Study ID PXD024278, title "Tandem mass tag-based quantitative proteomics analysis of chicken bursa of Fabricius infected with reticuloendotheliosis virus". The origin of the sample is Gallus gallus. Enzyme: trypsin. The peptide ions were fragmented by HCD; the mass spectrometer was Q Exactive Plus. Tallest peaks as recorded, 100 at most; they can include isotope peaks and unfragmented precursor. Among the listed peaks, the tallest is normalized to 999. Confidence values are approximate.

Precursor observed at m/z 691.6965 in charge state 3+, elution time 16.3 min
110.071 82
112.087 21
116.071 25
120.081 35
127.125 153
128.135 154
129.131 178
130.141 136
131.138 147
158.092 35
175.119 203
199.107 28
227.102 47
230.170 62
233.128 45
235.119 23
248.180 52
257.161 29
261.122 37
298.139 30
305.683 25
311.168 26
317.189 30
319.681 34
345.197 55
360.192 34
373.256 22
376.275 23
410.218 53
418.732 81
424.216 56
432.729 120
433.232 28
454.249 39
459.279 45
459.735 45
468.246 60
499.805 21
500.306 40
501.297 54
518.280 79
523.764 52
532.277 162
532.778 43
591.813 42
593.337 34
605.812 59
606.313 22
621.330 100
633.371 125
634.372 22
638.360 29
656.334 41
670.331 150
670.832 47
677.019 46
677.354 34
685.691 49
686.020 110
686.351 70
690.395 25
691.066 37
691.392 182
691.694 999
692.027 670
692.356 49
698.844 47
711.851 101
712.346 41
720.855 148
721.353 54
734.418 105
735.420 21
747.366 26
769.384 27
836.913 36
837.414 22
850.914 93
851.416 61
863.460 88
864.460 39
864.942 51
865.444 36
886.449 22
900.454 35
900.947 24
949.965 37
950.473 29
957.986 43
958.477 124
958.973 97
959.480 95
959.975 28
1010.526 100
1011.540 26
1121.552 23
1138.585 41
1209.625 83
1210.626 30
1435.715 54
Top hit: (+229.16)-DRHPEAQFETPYVVR (confidence 99%)
Elemental formula: C90[13C]4H142N25[15N]O27
Intensity explained: 79%
Cleavages seen: 13 of 14
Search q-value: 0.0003
Precursor neutral mass: 2072.068 Da
Stretches of unproven order: P4-E5
Ion assignments:
m/z 175.12: y1
m/z 373.26: y3
m/z 633.37: y5
m/z 317.19: y5++
m/z 734.42: y6
m/z 863.46: y7
m/z 1010.53: y8
m/z 1138.59: y9
m/z 1209.63: y10
m/z 1435.72: y12
m/z 864.94: y14++
m/z 345.20: b1
m/z 501.30: b2
m/z 638.36: b3
m/z 319.68: b3++
m/z 432.73: b5++
m/z 468.25: b6++
m/z 532.28: b7++
m/z 605.81: b8++
m/z 670.33: b9++
m/z 720.86: b10++
m/z 769.38: b11++
m/z 850.91: b12++
m/z 900.45: b13++
m/z 158.09: y1-NH3
m/z 257.16: y2-NH3
m/z 1121.55: y9-NH3
m/z 621.33: b3-NH3
m/z 311.17: b3-NH3++
m/z 424.22: b5-NH3++
m/z 459.74: b6-NH3++
m/z 523.76: b7-NH3++
m/z 711.85: b10-H2O++
m/z 685.69: precursor-H2O+++
m/z 686.02: precursor-NH3+++
m/z 691.69: precursor+++
m/z 199.11: internal TP
m/z 227.10: internal PE
m/z 233.13: internal PY-CO
m/z 235.12: internal HP
m/z 261.12: internal PY
m/z 298.14: internal PEA
m/z 360.19: internal PYV
m/z 110.07: immonium H
m/z 112.09: immonium R-NH3
m/z 120.08: immonium F
m/z 230.17: cleaved tag
m/z 127.13: reporter
m/z 128.14: reporter
m/z 129.13: reporter
m/z 130.14: reporter
m/z 131.14: reporter
m/z 433.23: b5++ M+1
m/z 532.78: b7++ M+1
m/z 606.31: b8++ M+1
m/z 634.37: y5 M+1
m/z 670.83: b9++ M+1
m/z 686.35: precursor-NH3+++ M+1
m/z 692.03: precursor+++ M+1
m/z 692.36: precursor+++ M+2
m/z 721.35: b10++ M+1
m/z 735.42: y6 M+1
m/z 851.42: b12++ M+1
m/z 864.46: y7 M+1
m/z 865.44: y14++ M+1
m/z 1210.63: y10 M+1